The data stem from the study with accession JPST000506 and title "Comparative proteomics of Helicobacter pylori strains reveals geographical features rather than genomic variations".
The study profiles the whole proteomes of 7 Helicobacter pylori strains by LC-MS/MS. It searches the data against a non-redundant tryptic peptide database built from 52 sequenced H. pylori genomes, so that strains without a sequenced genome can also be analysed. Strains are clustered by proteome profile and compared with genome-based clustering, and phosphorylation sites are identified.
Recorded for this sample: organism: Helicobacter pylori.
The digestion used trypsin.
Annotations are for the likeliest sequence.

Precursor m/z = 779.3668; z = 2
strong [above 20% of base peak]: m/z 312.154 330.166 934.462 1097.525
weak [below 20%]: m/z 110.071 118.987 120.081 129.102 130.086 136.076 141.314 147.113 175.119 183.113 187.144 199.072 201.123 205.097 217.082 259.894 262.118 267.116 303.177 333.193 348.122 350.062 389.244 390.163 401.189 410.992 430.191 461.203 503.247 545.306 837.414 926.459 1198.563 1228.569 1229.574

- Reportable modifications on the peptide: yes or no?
  No modifications to list.

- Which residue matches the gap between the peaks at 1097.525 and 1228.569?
  The peaks are 131.044 apart, matching methionine (M) with residue mass 131.040.

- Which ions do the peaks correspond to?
  y1 +R 175.119, y2 +Q 303.177, y4 +IE 545.306, y6 +YE 837.414, y7 +P 934.462, y8 +Y 1097.525, y9 +M 1228.569, b2 +IS 201.123, b3 +E 330.166, b4 +M 461.203, b2-H2O 183.113, b3-H2O 312.154, int. SE-H2O 199.072, int. SE 217.082, int. SEM 348.122, int. PYE 390.163, int. PYEI 503.247, Y immonium 136.076, y9 iso1 1229.574

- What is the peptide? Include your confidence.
  ISEMYPYEIEQR
Match confidence: 99%

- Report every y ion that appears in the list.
  y1, y2, y4, y6, y7, y8 and y9.

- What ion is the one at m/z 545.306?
  What appears at m/z 545.306 is y4, namely the last 4 residues (IEQR), charge 1+.

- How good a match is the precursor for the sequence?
  With a calculated m/z of 779.3663, the error comes to +0.6 ppm.